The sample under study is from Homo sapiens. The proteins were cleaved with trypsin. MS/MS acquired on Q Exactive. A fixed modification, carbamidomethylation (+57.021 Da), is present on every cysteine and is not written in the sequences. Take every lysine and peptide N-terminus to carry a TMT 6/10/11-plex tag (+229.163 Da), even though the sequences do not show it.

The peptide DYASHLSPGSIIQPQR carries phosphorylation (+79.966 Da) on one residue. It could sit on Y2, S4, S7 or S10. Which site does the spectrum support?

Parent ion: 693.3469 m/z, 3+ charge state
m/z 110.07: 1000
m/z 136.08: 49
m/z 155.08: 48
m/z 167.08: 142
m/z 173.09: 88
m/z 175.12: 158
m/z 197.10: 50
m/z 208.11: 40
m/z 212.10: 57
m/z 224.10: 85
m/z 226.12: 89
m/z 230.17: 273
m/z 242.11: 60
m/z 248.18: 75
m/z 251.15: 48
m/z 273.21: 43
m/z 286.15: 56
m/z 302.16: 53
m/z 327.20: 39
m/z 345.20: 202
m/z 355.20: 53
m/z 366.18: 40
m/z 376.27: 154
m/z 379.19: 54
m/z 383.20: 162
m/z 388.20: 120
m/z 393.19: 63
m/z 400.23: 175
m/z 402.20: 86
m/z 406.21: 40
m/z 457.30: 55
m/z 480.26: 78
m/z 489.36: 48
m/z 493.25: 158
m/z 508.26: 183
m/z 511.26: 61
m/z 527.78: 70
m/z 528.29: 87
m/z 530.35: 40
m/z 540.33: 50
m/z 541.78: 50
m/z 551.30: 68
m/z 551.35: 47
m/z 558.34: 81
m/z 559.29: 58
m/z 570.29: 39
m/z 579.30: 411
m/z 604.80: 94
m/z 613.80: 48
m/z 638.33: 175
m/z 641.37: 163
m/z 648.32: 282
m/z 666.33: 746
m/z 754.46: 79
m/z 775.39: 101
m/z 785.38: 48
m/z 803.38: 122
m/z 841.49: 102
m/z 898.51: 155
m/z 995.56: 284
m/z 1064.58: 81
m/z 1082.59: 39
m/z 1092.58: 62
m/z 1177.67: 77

When tested against b5(2+) at 402.20, b4 at 666.33 and b5 at 803.38, the placement at S7 holds and the placement at S4 does not. The evidence from y7 at 841.49, y8 at 898.51 and y9 at 995.56 fits S7 and not S10. It is S7, and not Y2, that fits b2 at 508.26, b3 at 579.30 and b4 at 666.33. The site of modification is S7; the peptide is DYASHLS[Phospho]PGSIIQPQR.

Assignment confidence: 99%
Interpreted peaks: y1 at 175.12, y3 at 400.23, y4 at 528.29, y5 at 641.37, y6 at 754.46, y7 at 841.49, y8 at 898.51, y9 at 995.56, b1 at 345.20, b2 at 508.26, b3 at 579.30, b4 at 666.33, b5 at 803.38, b5(2+) at 402.20, y2-17 at 286.15, y3-17 at 383.20, y4-17 at 511.26, y10-98 at 1064.58, y11-98 at 1177.67, b4-18 at 648.32, b5-18 at 785.38, b5-18(2+) at 393.19, b7-98(2+) at 493.25, b8-98(2+) at 541.78, b9-98(2+) at 570.29, b10-98(2+) at 613.80, a2 at 480.26, a3 at 551.30, a4 at 638.33, a5 at 775.39, int PG at 155.08, int PGS-18 at 224.10, int QP at 226.12, int PGS at 242.11, int HL at 251.15, int PGSI at 355.20, H immonium at 110.07, Y immonium at 136.08, tag ion at 230.17